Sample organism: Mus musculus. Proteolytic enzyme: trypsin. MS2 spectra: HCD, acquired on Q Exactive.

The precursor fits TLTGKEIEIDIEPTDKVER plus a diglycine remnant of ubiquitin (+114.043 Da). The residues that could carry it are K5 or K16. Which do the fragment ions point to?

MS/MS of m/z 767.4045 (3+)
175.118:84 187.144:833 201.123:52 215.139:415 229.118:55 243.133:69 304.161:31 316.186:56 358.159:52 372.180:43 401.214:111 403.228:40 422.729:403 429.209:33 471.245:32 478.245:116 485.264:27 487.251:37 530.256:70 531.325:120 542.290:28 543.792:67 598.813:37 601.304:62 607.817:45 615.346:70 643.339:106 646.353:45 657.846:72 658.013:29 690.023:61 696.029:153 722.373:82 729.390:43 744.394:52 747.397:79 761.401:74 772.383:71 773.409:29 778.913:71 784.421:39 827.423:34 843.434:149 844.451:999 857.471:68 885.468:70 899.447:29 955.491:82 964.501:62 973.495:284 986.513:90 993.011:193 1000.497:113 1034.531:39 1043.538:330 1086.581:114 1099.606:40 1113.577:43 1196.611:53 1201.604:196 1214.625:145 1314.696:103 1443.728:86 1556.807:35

Assigned site K5: TLTGK[+114.0429]EIEIDIEPTDKVER. When tested against y7(2+) at 422.729, y7 at 844.451 and y8 at 973.495, the placement at K5 holds and the placement at K16 does not.

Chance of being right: 99%
Matched peaks:
175.118 y1 +R
304.161 y2 +E
403.228 y3 +V
531.325 y4 +K
646.353 y5 +D
747.397 y6 +T
844.451 y7 +P
422.729 y7(2+)
973.495 y8 +E
487.251 y8(2+)
1086.581 y9 +I
543.792 y9(2+)
1201.604 y10 +D
601.304 y10(2+)
1314.696 y11 +I
657.846 y11(2+)
1443.728 y12 +E
722.373 y12(2+)
1556.807 y13 +I
778.913 y13(2+)
843.434 y14(2+) +E
964.501 y15(2+) +K[+114.0429]
993.011 y16(2+) +G
1043.538 y17(2+) +T
696.029 y17(3+)
215.139 b2 +TL
316.186 b3 +T
615.346 b5 +GK[+114.0429]
744.394 b6 +E
857.471 b7 +I
986.513 b8 +E
1099.606 b9 +I
1214.625 b10 +D
607.817 b10(2+)
729.390 y6-H2O
827.423 y7-NH3
955.491 y8-H2O
478.245 y8-H2O(2+)
1034.531 y17-H2O(2+)
1196.611 b10-H2O
598.813 b10-H2O(2+)
187.144 a2
761.401 precursor-H2O(3+)
201.123 internal ID-CO
229.118 internal ID
243.133 internal EI
358.159 internal EID
401.214 internal TGK[+114.0429]
429.209 internal GK[+114.0429]E
471.245 internal IEID
485.264 internal EIEI
530.256 internal TGK[+114.0429]E
542.290 internal GK[+114.0429]EI